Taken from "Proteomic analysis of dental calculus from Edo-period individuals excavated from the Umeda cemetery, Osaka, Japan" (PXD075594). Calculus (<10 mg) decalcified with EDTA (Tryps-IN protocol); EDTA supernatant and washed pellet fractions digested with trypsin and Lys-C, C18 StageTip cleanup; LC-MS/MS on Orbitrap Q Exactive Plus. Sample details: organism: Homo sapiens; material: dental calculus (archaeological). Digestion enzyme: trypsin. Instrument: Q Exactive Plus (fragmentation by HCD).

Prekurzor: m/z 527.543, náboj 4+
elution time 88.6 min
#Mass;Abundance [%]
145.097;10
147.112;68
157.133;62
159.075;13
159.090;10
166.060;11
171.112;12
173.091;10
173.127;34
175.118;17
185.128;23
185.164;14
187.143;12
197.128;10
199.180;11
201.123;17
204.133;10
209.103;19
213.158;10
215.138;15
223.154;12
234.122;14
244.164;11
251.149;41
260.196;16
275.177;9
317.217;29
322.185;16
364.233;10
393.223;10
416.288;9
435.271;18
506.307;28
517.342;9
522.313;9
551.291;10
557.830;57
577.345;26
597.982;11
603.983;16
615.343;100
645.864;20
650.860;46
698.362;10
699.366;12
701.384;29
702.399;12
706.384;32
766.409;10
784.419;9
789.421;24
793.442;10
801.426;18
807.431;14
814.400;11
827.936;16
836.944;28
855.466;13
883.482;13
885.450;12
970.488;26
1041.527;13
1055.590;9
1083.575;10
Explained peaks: internal-TA-CO at 145.097 | y_1 at 147.112 | a_2 at 157.133 | internal-AV at 171.112 | internal-TA at 173.091 | internal-TV-CO at 173.127 | b_2 at 185.128 | internal-TV at 201.123 | internal-HA at 209.103 | internal-LH-CO at 223.154 | internal-LH at 251.149 | y_2 at 260.196 | y_3 at 317.217 | internal-LHA at 322.185 | internal-LLH at 364.233 | internal-LHAA at 393.223 | y_4 at 416.288 | b_4 at 435.271 | b_5 at 506.307 | y_10++ at 522.313 | y_11++ at 557.830 | b_6 at 577.345 | y_18+++ at 603.983 | y_12++ at 615.343 | y_13++ at 650.860 | y_14++ at 701.384 | b_7 at 706.384 | b_8-H2O at 789.421 | y_16++ at 801.426 | b_8 at 807.431 | y_17-H2O++ at 827.936 | y_17++ at 836.944
Top candidate: ALLHAAETADAVREAATVGIK (99%)
Calculated monoisotopic mass: 2106.1433 Da
Intensity explained: 69%
Precursor neutral mass: 2106.143 Da
Order taken from the database: A1-L2, V12-T17